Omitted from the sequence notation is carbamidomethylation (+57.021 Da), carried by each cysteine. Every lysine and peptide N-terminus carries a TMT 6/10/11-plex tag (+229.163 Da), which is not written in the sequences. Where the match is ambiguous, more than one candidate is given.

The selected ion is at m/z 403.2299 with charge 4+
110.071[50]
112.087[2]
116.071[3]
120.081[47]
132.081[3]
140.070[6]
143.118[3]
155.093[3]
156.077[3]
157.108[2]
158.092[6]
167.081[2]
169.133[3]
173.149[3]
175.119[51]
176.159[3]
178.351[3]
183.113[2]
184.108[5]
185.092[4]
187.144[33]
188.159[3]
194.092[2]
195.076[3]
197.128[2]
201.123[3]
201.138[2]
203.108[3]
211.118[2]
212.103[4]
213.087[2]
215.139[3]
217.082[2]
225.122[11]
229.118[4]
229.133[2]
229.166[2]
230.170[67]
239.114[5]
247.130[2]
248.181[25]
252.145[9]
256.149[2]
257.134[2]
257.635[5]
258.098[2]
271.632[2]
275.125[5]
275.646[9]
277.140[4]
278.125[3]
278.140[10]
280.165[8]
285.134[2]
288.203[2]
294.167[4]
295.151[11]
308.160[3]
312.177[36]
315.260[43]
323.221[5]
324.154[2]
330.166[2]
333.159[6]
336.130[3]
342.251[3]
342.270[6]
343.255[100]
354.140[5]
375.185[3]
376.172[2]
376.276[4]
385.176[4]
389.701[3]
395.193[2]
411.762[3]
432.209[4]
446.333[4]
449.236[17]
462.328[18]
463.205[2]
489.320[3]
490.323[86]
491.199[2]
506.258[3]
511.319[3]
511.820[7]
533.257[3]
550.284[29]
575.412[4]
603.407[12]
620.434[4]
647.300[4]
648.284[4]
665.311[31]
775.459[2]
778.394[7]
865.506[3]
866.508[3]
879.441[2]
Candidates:
1) IFLQTLDTHHR: 0.99
Molecular formula: C70[13C]4H117N20[15N]O19 | Calculated mass: 1608.8939 Da | Share of listed intensity explained: 78% | Cleavages seen: 10 of 10 | Protein: Unconventional myosin-Ig (Myo1g, Q5SUA5) | Neutral mass: 1608.890 Da | Residues the ladder does not order: none
Fragment matches: 175.12 is y1, 312.18 is y2, 449.24 is y3, 225.12 is y3++, 550.28 is y4, 275.65 is y4++, 665.31 is y5, 333.16 is y5++, 778.39 is y6, 389.70 is y6++, 879.44 is y7, 343.26 is b1, 490.32 is b2, 603.41 is b3, 157.11 is y1-H2O, 158.09 is y1-NH3, 294.17 is y2-H2O, 295.15 is y2-NH3, 432.21 is y3-NH3, 533.26 is y4-NH3, 647.30 is y5-H2O, 648.28 is y5-NH3, 324.15 is y5-H2O++, 315.26 is a1, 462.33 is a2, 575.41 is a3, 187.14 is internal TL-CO, 197.13 is internal TL-H2O, 201.12 is internal LD-CO, 211.12 is internal TH-CO, 215.14 is internal TL, 217.08 is internal DT, 229.12 is internal LD, 239.11 is internal TH, 247.13 is internal HH-CO, 275.13 is internal HH, 330.17 is internal TLD, 336.13 is internal DTH-H2O, 354.14 is internal DTH, 376.17 is internal THH, 491.20 is internal DTHH, 110.07 is imm(H), 112.09 is imm(R-NH3), 120.08 is imm(F), 230.17 is intact tag

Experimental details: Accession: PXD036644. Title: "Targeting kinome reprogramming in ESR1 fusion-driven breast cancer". The study covers Homo sapiens and Mus musculus. Peptides were generated by digestion with trypsin. MS2 spectra: HCD, acquired on LTQ Orbitrap.